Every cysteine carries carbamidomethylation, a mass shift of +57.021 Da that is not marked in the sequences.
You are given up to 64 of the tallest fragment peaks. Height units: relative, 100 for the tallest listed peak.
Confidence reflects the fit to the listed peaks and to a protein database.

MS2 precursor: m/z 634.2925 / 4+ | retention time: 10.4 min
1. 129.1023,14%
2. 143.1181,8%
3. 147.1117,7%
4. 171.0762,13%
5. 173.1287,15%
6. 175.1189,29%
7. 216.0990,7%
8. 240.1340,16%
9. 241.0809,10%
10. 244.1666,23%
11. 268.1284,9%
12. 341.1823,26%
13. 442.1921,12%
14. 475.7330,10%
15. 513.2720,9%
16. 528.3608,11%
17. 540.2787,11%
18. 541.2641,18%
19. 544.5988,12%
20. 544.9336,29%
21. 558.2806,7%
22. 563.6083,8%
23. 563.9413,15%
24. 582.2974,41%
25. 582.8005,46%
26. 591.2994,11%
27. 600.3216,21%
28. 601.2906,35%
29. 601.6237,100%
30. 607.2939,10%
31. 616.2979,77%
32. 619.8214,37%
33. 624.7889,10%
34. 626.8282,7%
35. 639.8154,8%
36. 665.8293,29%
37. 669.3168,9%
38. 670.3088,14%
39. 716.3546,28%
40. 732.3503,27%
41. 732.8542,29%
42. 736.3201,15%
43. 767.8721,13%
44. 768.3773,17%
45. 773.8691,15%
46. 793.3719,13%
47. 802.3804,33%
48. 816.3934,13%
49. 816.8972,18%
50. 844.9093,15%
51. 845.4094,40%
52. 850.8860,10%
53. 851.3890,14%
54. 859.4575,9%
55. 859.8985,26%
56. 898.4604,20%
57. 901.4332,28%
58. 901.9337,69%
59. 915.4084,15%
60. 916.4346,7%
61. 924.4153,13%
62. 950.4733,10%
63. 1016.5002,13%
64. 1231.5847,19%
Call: QKSDVEEDGDTVSQEEDDRKPK [99%]
Modified residues: none; Precursor mass error: -0.3 ppm; Protein's organism: Bos taurus; Precursor neutral mass: 2533.141 Da; Residues the ladder does not order: Q1-V5, S13-Q14, E15-D18, R19-K20
Peak assignments:
- 147.1117: y1
- 244.1666: y2
- 528.3608: y4
- 1016.5002: y8
- 1231.5847: y10
- 616.2979: y10^2
- 665.8293: y11^2
- 716.3546: y12^2
- 773.8691: y13^2
- 802.3804: y14^2
- 859.8985: y15^2
- 924.4153: y16^2
- 558.2806: b5
- 129.1023: y1-H2O
- 607.2939: y10-H2O^2
- 793.3719: y14-H2O^2
- 850.8860: y15-H2O^2
- 851.3890: y15-NH3^2
- 915.4084: y16-H2O^2
- 240.1340: b2-NH3
- 442.1921: b4-NH3
- 540.2787: b5-H2O
- 541.2641: b5-NH3
- 669.3168: b6-H2O
- 670.3088: b6-NH3

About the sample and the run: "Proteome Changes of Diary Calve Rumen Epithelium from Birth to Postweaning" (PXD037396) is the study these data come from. Sampled organism(s): Bos taurus. Conditions of this sample: strain: Holstein; material: rumen epithelium. Peptides were generated by digestion with trypsin. Run on Q Exactive HF, fragmented with HCD.